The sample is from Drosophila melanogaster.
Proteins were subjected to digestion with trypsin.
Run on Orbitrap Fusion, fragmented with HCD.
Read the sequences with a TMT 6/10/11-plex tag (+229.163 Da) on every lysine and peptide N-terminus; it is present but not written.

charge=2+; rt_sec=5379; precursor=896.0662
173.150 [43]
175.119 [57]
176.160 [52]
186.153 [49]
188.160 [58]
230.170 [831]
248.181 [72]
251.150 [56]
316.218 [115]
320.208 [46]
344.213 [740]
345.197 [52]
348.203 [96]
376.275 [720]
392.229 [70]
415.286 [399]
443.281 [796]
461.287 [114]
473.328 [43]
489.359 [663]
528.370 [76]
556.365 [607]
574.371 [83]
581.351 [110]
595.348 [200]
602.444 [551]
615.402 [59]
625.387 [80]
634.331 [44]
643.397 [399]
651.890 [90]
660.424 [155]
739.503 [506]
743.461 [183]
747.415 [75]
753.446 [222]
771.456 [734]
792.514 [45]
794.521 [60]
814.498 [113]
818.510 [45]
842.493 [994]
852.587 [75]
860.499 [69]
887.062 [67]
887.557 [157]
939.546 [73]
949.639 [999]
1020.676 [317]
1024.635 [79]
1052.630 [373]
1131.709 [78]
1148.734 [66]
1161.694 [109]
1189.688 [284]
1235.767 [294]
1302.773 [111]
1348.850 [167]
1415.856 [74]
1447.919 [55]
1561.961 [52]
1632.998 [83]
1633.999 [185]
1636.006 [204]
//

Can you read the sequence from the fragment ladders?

The neutral mass calculated from the precursor m/z 896.0662 and charge 2+ is 1790.118 Da.

Take water plus a proton (19.018) as the start and read the y series from the C-terminus:
y1 376.275: +357.257 = K(+229.16)
y2 489.359: +113.084 = L/I
y3 602.444: +113.085 = L/I
y4 739.503: +137.059 = H
y5 852.587: +113.084 = L/I
y6 949.639: +97.052 = P
y7 1020.676: +71.037 = A
y8 1148.734: +128.058 = Q
y9 1235.767: +87.033 = S
y10 1348.850: +113.083 = L/I
y11 1447.919: +99.069 = V
Beyond the last y ion, up to the whole peptide (MH+): 343.21 = N with the terminal +229.16

b series, read from the N-terminus, beginning at a proton (1.007):
b1 344.213: +343.206 = N with the terminal +229.16
b2 443.281: +99.068 = V
b3 556.365: +113.084 = L/I
b4 643.397: +87.032 = S
b5 771.456: +128.059 = Q
b6 842.493: +71.037 = A
b7 939.546: +97.053 = P
b8 1052.630: +113.084 = L/I
b9 1189.688: +137.058 = H
b10 1302.773: +113.085 = L/I
b11 1415.856: +113.083 = L/I
Whole peptide (MH+, less water) minus the last b ion: 357.26 = K(+229.16)

NVLSQAPLHLLK, calculated mass 1790.118 Da, is the peptide that was matched. Caveat: nothing in these steps tells L from I.

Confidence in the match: almost certain
Fragment assignments: 230.170 is tag ion, 251.150 is internal-LH, 316.218 is a1, 344.213 is b1, 348.203 is internal-PLH, 376.275 is y1, 415.286 is a2, 443.281 is b2, 461.287 is internal-PLHL, 489.359 is y2, 528.370 is a3, 556.365 is b3, 574.371 is internal-PLHLL, 595.348 is b9(2+), 602.444 is y3, 615.402 is a4, 625.387 is b4-H2O, 643.397 is b4, 651.890 is b10(2+), 739.503 is y4, 743.461 is a5, 753.446 is b5-H2O, 771.456 is b5, 814.498 is a6, 842.493 is b6, 852.587 is y5, 887.062 is prec-H2O(2+), 887.557 is prec-NH3(2+), 939.546 is b7, 949.639 is y6, 1020.676 is y7, 1024.635 is a8, 1052.630 is b8, 1131.709 is y8-NH3, 1148.734 is y8, 1161.694 is a9, 1189.688 is b9, 1235.767 is y9, 1302.773 is b10, 1348.850 is y10, 1415.856 is b11, 1447.919 is y11